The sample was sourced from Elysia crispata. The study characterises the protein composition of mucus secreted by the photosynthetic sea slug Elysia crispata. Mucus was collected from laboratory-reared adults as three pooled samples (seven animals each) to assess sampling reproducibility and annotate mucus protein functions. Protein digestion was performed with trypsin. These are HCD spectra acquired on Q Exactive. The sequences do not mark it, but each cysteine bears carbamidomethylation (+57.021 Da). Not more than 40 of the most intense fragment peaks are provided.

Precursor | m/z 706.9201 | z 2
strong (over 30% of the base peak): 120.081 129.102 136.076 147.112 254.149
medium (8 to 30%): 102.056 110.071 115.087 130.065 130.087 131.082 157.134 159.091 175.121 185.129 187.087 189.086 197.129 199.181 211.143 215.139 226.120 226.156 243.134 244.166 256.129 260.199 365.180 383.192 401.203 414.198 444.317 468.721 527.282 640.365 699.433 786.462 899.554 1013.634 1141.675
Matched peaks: 147.112 (y1 +K), 260.199 (y2 +I), 444.317 (y4 +AL), 786.462 (y7 +NEV), 899.554 (y8 +L), 1141.675 (y10 +EI), 401.203 (b4), 129.102 (y1-18), 130.087 (y1-17), 254.149 (b3-18), 383.192 (b4-18), 131.082 (a2), 244.166 (a3), 414.198 (int(NEVA)), 102.056 (imm. E)
Sequence: GTIEILNEVALIK - near certain
Mods: none | Chemical formula: C64H113N15O20 | Theoretical neutral mass: 1411.8286 Da | Share of listed intensity explained: 40% | Backbone bonds with an ion: 7 of 12 | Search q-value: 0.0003 | Source protein: 60S acidic ribosomal protein P0 (RRG08_012073, A0AAE1EGG0) | Residues the ladder does not order: G1-I3, N7-V9, A10-L11